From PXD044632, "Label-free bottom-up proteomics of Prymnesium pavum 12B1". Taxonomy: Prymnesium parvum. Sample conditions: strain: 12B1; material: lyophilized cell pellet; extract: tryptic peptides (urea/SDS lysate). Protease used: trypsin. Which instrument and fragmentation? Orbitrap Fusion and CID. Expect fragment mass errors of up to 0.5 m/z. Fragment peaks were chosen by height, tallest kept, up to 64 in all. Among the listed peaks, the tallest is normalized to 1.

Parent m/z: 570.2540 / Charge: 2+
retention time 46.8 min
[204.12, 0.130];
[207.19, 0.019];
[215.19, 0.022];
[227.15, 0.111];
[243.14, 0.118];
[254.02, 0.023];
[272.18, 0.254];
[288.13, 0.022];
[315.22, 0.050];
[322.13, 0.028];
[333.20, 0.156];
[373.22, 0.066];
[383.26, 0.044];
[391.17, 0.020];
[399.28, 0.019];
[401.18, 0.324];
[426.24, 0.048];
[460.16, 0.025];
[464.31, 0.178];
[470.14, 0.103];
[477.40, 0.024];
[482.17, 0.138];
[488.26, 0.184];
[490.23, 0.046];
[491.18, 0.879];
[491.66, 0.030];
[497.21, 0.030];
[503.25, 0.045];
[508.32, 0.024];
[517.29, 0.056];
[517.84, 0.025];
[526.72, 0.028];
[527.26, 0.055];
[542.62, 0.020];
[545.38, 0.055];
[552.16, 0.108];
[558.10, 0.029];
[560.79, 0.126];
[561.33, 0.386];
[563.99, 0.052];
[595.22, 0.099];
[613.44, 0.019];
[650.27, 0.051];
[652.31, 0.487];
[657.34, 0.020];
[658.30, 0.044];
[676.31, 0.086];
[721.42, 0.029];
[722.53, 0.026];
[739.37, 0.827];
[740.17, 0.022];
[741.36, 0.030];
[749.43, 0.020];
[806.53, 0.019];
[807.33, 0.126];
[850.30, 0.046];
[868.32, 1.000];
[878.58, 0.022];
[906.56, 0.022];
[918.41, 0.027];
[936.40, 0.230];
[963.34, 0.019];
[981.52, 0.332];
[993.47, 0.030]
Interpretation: SAIESGMMEGK
Confidence: near certain, 99%
Not ruled out: -
Elemental formula: C45H78N12O18S2
Theoretical neutral mass: 1138.4998 Da
Intensity explained: 81%
Species: Prymnesium parvum
Neutral mass: 1138.493 Da
Order not shown by the fragments: none
Peak identities:
* 204.12 = y2
* 272.18 = b3
* 315.22 = y3-H2O
* 333.20 = y3
* 373.22 = a4
* 383.26 = b4-H2O
* 401.18 = b4
* 464.31 = y4
* 470.14 = b5-H2O
* 488.26 = b5
* 491.18 = y9^2
* 517.29 = a6
* 526.72 = y10^2
* 527.26 = b6-H2O
* 545.38 = b6
* 561.33 = p-H2O^2
* 595.22 = y5
* 652.31 = y6
* 658.30 = b7-H2O
* 676.31 = b7
* 739.37 = y7
* 807.33 = b8
* 850.30 = y8-H2O
* 868.32 = y8
* 918.41 = b9-H2O
* 936.40 = b9
* 981.52 = y9
* 993.47 = b10